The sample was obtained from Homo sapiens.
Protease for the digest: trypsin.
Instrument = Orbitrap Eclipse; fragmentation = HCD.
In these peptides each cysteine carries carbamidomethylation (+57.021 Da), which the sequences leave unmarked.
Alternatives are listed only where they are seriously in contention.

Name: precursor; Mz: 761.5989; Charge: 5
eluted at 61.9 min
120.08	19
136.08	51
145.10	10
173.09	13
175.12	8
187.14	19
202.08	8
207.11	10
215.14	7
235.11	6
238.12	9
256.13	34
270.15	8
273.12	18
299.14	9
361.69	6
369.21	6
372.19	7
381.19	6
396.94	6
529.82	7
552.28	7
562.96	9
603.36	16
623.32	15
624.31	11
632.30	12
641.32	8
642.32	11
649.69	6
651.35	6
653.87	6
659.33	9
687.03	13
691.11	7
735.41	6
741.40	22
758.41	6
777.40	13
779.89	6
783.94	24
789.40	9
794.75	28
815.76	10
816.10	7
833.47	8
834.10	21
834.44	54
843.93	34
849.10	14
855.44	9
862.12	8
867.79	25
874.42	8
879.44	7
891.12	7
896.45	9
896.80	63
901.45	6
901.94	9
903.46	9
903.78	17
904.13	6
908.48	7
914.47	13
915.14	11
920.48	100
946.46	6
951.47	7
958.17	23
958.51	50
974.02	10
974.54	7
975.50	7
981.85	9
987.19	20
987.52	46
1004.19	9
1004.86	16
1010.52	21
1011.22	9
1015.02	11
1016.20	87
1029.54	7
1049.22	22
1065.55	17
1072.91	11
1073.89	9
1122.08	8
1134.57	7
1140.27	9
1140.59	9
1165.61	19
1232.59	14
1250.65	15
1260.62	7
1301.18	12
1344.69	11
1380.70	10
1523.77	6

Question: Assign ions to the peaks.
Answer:
- 175.12: y1
- 632.30: y5
- 874.42: y7
- 843.93: y14^2+
- 562.96: y14^3+
- 901.45: y15^2+
- 1015.02: y17^2+
- 1065.55: y18^2+
- 1122.08: y19^2+
- 1165.61: y20^2+
- 777.40: y20^3+
- 1250.65: y22^2+
- 834.10: y22^3+
- 1301.18: y23^2+
- 867.79: y23^3+
- 1344.69: y24^2+
- 896.80: y24^3+
- 920.48: y25^3+
- 958.17: y26^3+
- 987.19: y27^3+
- 1523.77: y28^2+
- 1016.20: y28^3+
- 1049.22: y29^3+
- 1072.91: y30^3+
- 173.09: b2
- 659.33: b7
- 758.41: b8
- 256.13: b3-H2O
- 369.21: b4-H2O
- 641.32: b7-H2O
- 642.32: b7-NH3
- 914.47: b10-H2O
- 145.10: a2
- 187.14: internal TL-CO
- 202.08: internal SN
- 215.14: internal TL
- 273.12: internal SNA
- 372.19: internal SNAV
- 834.44: y22^3+ iso1
- 958.51: y26^3+ iso1
- 987.52: y27^3+ iso1

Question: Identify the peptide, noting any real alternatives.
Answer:
1) ATTLSNAVSSLASTGLSLTKVDEREKQAALEEEQAR (high)

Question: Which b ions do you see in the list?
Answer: b2, b7 and b8.

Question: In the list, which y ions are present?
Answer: y1, y5, y7, y14, y15, y17, y18, y19, y20, y22, y23, y24, y25, y26, y27, y28, y29 and y30.

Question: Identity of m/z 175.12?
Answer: Peak m/z 175.12 -> y1: the last residue (R), charge 1+.

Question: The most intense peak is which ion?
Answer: Peak m/z 920.48 -> y25^3+: the last 25 residues (ASTGLSLTKVDEREKQAALEEEQAR), charge 3+.